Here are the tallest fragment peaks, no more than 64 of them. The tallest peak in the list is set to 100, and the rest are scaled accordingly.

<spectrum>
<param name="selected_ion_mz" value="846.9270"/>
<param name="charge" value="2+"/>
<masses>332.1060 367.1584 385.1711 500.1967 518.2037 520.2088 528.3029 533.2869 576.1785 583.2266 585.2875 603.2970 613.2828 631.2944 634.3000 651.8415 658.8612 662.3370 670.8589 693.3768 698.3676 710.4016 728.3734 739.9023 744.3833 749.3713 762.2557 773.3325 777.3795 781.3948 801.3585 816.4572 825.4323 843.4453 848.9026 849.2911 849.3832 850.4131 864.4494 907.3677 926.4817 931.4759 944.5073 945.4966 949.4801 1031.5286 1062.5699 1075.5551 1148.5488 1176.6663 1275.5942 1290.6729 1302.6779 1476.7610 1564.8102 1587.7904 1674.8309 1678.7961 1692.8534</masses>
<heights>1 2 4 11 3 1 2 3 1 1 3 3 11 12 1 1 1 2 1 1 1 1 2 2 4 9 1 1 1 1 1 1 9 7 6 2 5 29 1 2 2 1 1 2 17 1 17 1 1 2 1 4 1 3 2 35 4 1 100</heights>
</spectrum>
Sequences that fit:
#1 ESK[Carboxymethyl]DILVTSEDGITK [0.75]
#2 something else [0.25]
Precursor neutral mass: 1691.839 Da
Labelled peaks: 332.11 = int. SED, 385.17 = b3-H2O, 500.20 = b4-H2O, 518.20 = b4, 528.30 = int. K[Carboxymethyl]DIL, 533.29 = y5, 603.30 = a5, 613.28 = b5-H2O, 631.29 = b5, 662.34 = y6, 744.38 = b6, 749.37 = y7, 825.43 = b7-H2O, 843.45 = b7, 850.41 = y8, 926.48 = b8-H2O, 931.48 = y9-H2O, 944.51 = b8, 949.48 = y9, 1031.53 = b9, 1062.57 = y10, 1275.59 = b11, 1290.67 = y12, 1476.76 = y13, 1692.85 = prec

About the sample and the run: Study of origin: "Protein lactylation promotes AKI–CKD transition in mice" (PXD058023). The sample was obtained from Mus musculus. Sample details: material: kidney. The proteins were cleaved with trypsin. Acquired on timsTOF Pro. Processing: isotope clusters collapsed and converted to charge 1; other peaks left as measured.